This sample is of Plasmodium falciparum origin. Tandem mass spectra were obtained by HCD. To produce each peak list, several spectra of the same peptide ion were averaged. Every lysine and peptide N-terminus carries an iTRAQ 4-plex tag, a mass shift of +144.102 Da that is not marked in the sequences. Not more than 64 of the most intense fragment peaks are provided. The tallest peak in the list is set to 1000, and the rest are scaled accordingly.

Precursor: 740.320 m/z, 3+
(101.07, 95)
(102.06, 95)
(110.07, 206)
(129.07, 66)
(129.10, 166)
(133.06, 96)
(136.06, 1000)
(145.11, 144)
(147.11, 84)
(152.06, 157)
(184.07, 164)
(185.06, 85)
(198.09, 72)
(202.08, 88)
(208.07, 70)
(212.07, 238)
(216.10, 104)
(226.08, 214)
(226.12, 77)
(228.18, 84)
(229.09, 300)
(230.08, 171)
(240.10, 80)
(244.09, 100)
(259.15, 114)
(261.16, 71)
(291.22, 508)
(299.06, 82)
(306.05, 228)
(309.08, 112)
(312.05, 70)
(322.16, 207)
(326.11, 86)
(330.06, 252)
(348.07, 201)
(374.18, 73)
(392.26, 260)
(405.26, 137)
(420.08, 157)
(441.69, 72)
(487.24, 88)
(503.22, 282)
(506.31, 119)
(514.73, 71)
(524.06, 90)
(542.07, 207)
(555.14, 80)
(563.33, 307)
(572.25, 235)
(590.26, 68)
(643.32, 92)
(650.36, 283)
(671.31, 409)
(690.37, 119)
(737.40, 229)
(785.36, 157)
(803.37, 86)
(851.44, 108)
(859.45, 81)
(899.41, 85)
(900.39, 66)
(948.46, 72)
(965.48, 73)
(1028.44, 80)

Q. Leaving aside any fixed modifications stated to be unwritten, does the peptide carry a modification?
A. Yes: phosphorylation on S4.

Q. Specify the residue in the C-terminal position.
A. Residue: lysine (K).

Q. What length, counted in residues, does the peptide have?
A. Residue count: 17.

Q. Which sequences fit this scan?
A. ENDS(+79.97)VNNEQNNSSGNTK
Match confidence: 99%
Could also be: none

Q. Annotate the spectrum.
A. 291.22 (y1) | 671.31 (b5-H3PO4) | 563.33 (y4) | 650.36 (y5) | 503.22 (b3) | 392.26 (y2) | 572.25 (b4-H3PO4) | 737.40 (y6) | 785.36 (b6-H3PO4) | 145.11 (tag ion) | 506.31 (y3) | 851.44 (y7) | 101.07 (immonium Q) | 102.06 (immonium E) | 899.41 (b7-H3PO4) | 1028.44 (b8-H3PO4) | 965.48 (y8) | 948.46 (y8-NH3)

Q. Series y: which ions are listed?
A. y1, y2, y3, y4, y5, y6, y7 and y8.